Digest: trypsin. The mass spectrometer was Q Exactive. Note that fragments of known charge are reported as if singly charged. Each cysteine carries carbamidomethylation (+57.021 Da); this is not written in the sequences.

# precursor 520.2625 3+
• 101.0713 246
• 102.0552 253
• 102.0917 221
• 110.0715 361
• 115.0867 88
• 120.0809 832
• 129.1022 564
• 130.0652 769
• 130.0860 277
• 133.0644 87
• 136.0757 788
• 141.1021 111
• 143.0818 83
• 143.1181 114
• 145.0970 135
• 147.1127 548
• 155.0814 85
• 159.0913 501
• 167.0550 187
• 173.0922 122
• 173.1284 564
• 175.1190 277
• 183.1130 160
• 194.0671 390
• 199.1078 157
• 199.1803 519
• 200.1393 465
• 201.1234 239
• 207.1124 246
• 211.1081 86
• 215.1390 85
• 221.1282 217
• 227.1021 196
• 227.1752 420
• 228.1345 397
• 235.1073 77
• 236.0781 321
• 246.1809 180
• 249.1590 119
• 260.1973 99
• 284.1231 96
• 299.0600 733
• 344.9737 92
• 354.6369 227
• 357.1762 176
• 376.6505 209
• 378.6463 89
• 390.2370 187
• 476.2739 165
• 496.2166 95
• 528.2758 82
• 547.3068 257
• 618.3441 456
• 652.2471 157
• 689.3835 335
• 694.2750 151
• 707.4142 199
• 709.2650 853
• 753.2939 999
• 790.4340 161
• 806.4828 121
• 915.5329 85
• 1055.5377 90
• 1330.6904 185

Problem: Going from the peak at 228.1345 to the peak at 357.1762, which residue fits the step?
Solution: The gap amounts to 129.0417; the matching residue is glutamate (E) at residue mass 129.0426.

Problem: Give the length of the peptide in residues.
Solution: A total of 14 residues.

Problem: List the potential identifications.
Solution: NLEPEWTAAATEVK
Assignment confidence: 99%

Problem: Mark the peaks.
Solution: 147.1127 [y1] | 246.1809 [y2] | 476.2739 [y4] | 547.3068 [y5] | 618.3441 [y6] | 689.3835 [y7] | 790.4340 [y8] | 228.1345 [b2] | 357.1762 [b3] | 129.1022 [y1-H2O] | 130.0860 [y1-NH3] | 211.1081 [b2-NH3] | 200.1393 [a2] | 102.0552 [E immonium] | 159.0913 [W immonium]